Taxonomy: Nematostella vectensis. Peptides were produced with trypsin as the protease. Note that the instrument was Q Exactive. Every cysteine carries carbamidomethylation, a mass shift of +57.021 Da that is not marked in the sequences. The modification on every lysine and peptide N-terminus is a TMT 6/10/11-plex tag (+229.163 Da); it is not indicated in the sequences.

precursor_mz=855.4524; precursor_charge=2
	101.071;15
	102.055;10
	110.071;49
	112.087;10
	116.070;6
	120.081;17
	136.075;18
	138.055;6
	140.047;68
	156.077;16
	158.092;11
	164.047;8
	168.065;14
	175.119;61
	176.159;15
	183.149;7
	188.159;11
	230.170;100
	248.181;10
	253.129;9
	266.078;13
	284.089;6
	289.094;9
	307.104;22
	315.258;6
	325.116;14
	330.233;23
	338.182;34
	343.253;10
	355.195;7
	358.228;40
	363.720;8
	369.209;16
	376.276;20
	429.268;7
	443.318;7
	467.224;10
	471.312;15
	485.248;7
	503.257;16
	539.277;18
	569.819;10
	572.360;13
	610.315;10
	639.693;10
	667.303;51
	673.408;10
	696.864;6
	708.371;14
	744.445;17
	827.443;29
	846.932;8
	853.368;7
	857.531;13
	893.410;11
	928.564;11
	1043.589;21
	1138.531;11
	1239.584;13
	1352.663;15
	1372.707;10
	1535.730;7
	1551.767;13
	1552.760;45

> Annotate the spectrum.
101.071 imm Q | 102.055 imm E | 112.087 imm R-NH3 | 136.075 imm Y | 158.092 y1-NH3 | 175.119 y1 | 230.170 tag ion | 330.233 a1 | 338.182 y2 | 358.228 b1 | 443.318 a2 | 467.224 y3 | 471.312 b2 | 572.360 b3 | 667.303 y5 | 673.408 b4 | 744.445 b5 | 846.932 precursor-NH3^2 | 853.368 y7 | 857.531 b6 | 928.564 b7 | 1043.589 b8 | 1138.531 y10 | 1239.584 y11 | 1352.663 y12 | 1372.707 b11

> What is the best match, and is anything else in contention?
QLTTALADAEEYR (confident, 99%)